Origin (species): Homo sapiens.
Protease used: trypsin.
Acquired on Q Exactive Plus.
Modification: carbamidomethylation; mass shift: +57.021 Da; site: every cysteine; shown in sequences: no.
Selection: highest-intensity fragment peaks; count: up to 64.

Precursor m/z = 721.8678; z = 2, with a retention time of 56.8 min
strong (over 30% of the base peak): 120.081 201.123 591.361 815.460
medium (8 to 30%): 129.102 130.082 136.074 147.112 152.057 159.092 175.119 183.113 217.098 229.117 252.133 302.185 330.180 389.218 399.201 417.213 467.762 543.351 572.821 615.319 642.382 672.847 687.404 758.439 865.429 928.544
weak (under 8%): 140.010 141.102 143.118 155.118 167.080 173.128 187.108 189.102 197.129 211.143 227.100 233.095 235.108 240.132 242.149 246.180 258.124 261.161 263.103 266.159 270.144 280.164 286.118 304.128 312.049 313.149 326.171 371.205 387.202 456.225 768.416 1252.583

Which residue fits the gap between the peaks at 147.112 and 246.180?
The observed gap, 99.068, agrees with the residue mass of valine (V), 99.068.

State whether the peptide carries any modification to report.
Yes, it has phosphorylation on S3.

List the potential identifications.
LSS(+79.97)FIGAGSPSLVK
ID confidence: 0.95

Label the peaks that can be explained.
120.081 (F immonium), 129.102 (y(1)-H2O), 147.112 (y(1)), 173.128 (a(2)), 183.113 (b(2)-H2O), 201.123 (b(2)), 242.149 (int. IGA), 246.180 (y(2)), 261.161 (int. FI), 270.144 (b(3)-H3PO4), 313.149 (int. AGSP), 389.218 (int. FIGA), 417.213 (b(4)-H3PO4), 543.351 (y(5)), 572.821 (y(12)-H3PO4 2+), 687.404 (y(7)), 758.439 (y(8)), 815.460 (y(9)), 928.544 (y(10))

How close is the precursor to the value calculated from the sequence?
The mass error is -0.5 ppm, as the calculated m/z is 721.8682.